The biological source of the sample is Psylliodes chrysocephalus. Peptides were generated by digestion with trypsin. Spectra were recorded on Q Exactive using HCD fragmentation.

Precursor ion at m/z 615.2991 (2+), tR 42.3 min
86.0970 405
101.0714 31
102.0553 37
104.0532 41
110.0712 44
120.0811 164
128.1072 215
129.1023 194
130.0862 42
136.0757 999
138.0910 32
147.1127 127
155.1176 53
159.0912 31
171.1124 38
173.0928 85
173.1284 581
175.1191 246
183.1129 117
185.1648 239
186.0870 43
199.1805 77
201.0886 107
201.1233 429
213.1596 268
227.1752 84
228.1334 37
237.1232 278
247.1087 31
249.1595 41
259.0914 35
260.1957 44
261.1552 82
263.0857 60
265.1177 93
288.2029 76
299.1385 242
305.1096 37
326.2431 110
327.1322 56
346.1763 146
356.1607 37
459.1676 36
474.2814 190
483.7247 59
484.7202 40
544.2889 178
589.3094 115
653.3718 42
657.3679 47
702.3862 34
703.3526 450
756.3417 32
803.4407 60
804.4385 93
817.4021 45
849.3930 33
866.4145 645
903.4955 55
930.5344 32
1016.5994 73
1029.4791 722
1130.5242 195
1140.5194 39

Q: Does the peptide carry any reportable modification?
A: None.

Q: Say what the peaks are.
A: 175.1191 [y1 +R]; 288.2029 [y2 +I]; 474.2814 [y3 +W]; 589.3094 [y4 +D]; 703.3526 [y5 +N]; 866.4145 [y6 +Y]; 1029.4791 [y7 +Y]; 1130.5242 [y8 +T]; 201.1233 [b2 +VT]; 849.3930 [y6-17]; 183.1129 [b2-18]; 346.1763 [b3-18]; 173.1284 [a2]; 237.1232 [int(TY-28)]; 247.1087 [int(TY-18)]; 265.1177 [int(TY)]; 299.1385 [int(YY-28)]; 327.1322 [int(YY)]; 86.0970 [imm(L/I)]; 136.0757 [imm(Y)]; 159.0912 [imm(W)]

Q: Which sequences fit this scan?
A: VTYYNDWIR
Assignment confidence: 99%
Alternatives: none found

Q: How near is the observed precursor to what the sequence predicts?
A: Since the calculated m/z is 615.3011, the error works out to -3.3 ppm.

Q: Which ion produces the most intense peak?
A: m/z 136.0757 is imm(Y): the immonium ion of tyrosine.

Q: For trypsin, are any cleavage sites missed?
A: It has none.